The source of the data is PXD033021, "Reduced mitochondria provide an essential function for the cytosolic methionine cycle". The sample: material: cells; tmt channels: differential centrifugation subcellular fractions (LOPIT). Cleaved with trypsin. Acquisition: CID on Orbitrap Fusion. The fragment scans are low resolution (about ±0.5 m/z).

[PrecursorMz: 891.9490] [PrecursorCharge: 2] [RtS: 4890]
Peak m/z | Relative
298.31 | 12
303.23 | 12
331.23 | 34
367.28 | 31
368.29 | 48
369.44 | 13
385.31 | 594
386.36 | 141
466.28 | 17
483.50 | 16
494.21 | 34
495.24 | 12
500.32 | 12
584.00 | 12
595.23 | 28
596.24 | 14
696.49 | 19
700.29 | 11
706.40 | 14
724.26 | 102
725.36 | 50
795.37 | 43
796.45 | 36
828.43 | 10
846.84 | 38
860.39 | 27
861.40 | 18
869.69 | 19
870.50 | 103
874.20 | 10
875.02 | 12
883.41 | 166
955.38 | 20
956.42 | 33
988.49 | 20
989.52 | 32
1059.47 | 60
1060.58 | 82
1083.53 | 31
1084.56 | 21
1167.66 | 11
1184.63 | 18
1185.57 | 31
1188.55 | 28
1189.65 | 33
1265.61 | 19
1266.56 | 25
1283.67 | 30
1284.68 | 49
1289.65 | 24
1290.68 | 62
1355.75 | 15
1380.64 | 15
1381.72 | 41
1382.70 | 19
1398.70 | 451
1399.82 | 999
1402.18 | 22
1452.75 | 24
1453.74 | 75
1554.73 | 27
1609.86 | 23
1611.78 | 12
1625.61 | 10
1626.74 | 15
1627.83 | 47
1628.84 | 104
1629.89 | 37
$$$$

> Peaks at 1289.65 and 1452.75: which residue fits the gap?
The gap comes to 163.10. The residue that fits is tyrosine (Y), residue mass 163.06.

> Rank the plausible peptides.
  (tmt)-TYTEAC(cam)QTVDPLR (confidence 0.99)

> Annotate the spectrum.
385.31: y3; 1059.47: y9; 1188.55: y10; 1289.65: y11; 1452.75: y12; 331.23: b1; 494.21: b2; 595.23: b3; 724.26: b4; 795.37: b5; 955.38: b6; 1083.53: b7; 1283.67: b9; 1398.70: b10; 367.28: y3-H2O; 368.29: y3-NH3; 1265.61: b9-H2O; 1266.56: b9-NH3; 1380.64: b10-H2O; 1381.72: b10-NH3; 303.23: a1; 466.28: a2; 369.44: y3-NH3 isotope; 386.36: y3 isotope; 495.24: b2 isotope; 596.24: b3 isotope; 725.36: b4 isotope; 1084.56: b7 isotope; 1382.70: b10-NH3 isotope

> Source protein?
Pre-mRNA-splicing factor SYF1 (PAPYR_5977, A0ABQ8ULS6), residues 346 to 358.

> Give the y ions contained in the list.
y3, y9, y10, y11 and y12.